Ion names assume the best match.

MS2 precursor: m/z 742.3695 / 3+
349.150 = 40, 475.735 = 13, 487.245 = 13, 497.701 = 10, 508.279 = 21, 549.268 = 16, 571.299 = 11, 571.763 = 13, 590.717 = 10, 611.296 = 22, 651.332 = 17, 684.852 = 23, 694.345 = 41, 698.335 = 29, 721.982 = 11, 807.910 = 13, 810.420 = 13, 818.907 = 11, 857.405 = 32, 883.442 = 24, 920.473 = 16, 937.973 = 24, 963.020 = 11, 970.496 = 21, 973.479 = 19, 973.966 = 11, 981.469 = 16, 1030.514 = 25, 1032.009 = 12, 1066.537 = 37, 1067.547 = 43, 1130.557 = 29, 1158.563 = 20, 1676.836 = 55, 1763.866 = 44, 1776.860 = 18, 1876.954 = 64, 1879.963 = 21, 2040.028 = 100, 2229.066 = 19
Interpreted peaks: b3 at 349.150, y4 at 508.279, b5 at 549.268, b12^2 at 684.852, y6 at 694.345, y7 at 857.405, y8 at 970.496, b18^2 at 1030.514, y9 at 1067.547, b10 at 1158.563, y14 at 1676.836, y15 at 1763.866, y16 at 1876.954, y17 at 2040.028
Best candidate: GQYISPFHDIPIYADKDVF [99%]
Mods: none | Elemental formula: C106H149N23O30 | Calculated mass: 2224.0841 Da | Error: +1.2 ppm | Share of listed intensity explained: 55% | Bond coverage: 10 of 18 | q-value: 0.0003 | Source protein: Inorganic pyrophosphatase (PPA1, Q15181) | Location: 26-44 | Termini: one end was not made by the enzyme

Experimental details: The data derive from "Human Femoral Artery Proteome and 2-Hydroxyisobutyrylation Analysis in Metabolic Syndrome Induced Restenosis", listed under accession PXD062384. Sample organism: Homo sapiens. Protease: trypsin. Data acquired on timsTOF Pro. Fragments with a clear isotope pattern were recalculated as singly charged ions.